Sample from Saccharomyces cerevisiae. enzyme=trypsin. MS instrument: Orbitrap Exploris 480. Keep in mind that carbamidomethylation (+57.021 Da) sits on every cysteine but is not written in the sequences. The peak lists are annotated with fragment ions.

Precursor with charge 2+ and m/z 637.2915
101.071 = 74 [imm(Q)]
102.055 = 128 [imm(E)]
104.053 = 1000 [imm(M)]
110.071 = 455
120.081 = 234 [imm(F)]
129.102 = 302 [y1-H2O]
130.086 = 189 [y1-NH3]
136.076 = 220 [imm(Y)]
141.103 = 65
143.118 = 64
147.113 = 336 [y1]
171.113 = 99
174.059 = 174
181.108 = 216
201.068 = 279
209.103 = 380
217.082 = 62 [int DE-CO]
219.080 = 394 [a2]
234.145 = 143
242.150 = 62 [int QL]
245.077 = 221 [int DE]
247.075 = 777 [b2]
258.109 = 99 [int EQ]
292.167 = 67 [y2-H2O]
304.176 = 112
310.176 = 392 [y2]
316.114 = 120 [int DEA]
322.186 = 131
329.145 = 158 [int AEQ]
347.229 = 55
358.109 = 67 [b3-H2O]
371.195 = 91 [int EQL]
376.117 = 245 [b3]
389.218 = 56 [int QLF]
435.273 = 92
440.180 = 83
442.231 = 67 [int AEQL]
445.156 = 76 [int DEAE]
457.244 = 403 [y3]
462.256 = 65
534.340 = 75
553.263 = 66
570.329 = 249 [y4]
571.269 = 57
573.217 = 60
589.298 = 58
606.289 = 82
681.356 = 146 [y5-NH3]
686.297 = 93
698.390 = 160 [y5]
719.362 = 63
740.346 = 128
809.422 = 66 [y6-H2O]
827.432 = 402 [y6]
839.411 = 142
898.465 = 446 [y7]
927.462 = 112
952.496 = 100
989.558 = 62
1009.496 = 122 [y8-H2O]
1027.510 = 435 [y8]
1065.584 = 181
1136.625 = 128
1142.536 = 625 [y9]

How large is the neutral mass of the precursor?
1272.568 Da, which is the difference m/z − 1.00728 multiplied by 2.

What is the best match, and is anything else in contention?
MDEAEQLFYK
ID confidence: 99%

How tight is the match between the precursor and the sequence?
Theory gives m/z 637.2921; the error is then -0.9 ppm.

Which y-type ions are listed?
y1, y2, y3, y4, y5, y6, y7, y8 and y9.

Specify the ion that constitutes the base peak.
The ion at m/z 104.053 is imm(M), corresponding to the immonium ion of methionine.